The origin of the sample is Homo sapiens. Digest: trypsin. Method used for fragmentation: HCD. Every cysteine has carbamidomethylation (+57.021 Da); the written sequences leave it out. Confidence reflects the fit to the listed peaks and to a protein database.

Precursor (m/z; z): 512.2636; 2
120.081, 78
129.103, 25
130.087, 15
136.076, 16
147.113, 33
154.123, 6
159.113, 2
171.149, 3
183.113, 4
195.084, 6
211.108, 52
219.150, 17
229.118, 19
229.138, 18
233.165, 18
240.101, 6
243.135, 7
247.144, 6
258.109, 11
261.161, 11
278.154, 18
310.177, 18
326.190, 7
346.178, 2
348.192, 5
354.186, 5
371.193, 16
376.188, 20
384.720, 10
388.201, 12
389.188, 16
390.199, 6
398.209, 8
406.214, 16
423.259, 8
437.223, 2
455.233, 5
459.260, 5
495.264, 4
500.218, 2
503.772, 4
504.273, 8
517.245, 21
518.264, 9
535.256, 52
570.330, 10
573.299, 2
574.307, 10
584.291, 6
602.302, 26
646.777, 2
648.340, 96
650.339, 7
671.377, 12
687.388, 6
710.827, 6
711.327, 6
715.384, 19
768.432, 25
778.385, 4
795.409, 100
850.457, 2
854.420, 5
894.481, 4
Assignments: {"120.081": "imm F", "129.103": "y1-H2O", "130.087": "y1-NH3", "147.113": "y1", "211.108": "b2-H2O", "219.150": "int(VF-CO)", "229.118": "b2", "233.165": "int(FL-CO)", "243.135": "int(LE)", "247.144": "int(VF)", "258.109": "int(EQ)", "261.161": "int(FL)", "278.154": "y2", "348.192": "a3", "371.193": "int(LEQ)", "376.188": "b3", "388.201": "y3-H2O", "389.188": "y3-NH3", "398.209": "y6^2", "406.214": "y3", "517.245": "y4-H2O", "518.264": "int(FLEQ)", "535.256": "y4", "648.340": "y5", "778.385": "y6-NH3", "795.409": "y6", "894.481": "y7"}
Putative IDs:
* (ac)-SVFLEQMK	confident
Formula: C46H74N10O14S; Calculated monoisotopic mass: 1022.5107 Da; Error: +1.9 ppm; Cleavages seen: 7 of 7; Protein match: eIF5-mimic protein 2 (BZW1, Q7L1Q6); Residues: 391-398; Taxon: Homo sapiens; Residues whose order the peaks leave open: none